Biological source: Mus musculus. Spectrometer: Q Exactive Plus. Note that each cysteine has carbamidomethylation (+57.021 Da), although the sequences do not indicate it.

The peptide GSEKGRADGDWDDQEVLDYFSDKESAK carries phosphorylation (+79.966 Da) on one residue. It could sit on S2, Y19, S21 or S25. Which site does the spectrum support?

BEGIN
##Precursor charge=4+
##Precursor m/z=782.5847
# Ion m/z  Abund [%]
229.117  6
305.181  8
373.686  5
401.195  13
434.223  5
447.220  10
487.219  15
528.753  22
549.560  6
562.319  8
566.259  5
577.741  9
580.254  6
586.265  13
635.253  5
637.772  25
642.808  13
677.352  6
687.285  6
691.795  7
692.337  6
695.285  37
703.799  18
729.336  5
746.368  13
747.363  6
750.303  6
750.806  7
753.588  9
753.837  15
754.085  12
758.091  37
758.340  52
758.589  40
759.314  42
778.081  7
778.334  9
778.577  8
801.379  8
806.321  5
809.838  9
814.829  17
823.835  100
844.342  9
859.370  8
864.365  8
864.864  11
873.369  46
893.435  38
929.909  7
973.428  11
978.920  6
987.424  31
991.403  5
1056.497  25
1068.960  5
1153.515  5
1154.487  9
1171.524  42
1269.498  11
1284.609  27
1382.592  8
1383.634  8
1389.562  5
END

A modification at S21 accounts for y7+ at 844.342 and y8+ at 991.403, whereas one at Y19 does not. With the modification on S21 there is a fit to y3+ at 305.181, y4+ at 434.223 and y5+ at 562.319; with it on S25 there is not. What is seen for b14++ at 759.314, b15++ at 823.835 and b16++ at 873.369 fits S21 and does not fit S2. The modification is on S21: GSEKGRADGDWDDQEVLDYFS[Phospho]DKESAK.

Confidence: 99%
Fragment annotation:
823.835	b15++
758.340	precursor-H3PO4++++ 13C
873.369	b16++
1171.524	y10-H3PO4+
759.314	b14++
758.589	precursor-H3PO4++++ 13C2
893.435	y8-H3PO4+
758.091	precursor-H3PO4++++
695.285	b13++
987.424	b18++
1284.609	y11-H3PO4+
1056.497	y9-H3PO4+
637.772	b12++
528.753	y9-H3PO4++
814.829	b15-H2O++
487.219	b10++
586.265	y10-H3PO4++
642.808	y11-H3PO4++
746.368	y7-H3PO4+
401.195	b8++
973.428	b10+
1269.498	y10+
864.864	b16-NH3++
447.220	y8-H3PO4++
844.342	y7+
778.334	precursor-H2O++++ 13C
577.741	y9++
562.319	y5+
305.181	y3+
864.365	b16-H2O++
1382.592	y11+
801.379	b8+
778.577	precursor-H2O++++ 13C2
750.806	b14-NH3++
929.909	b17++
691.795	y11++
778.081	precursor-H2O++++
750.303	b14-H2O++
229.117	int(EV)
580.254	b11++
747.363	y7-H3PO4+ 13C
549.560	b15+++
978.920	b18-NH3++
692.337	y12-H3PO4++
635.253	y10++
373.686	y7-H3PO4++
1068.960	b19++
434.223	y4+
1389.562	b13+
991.403	y8+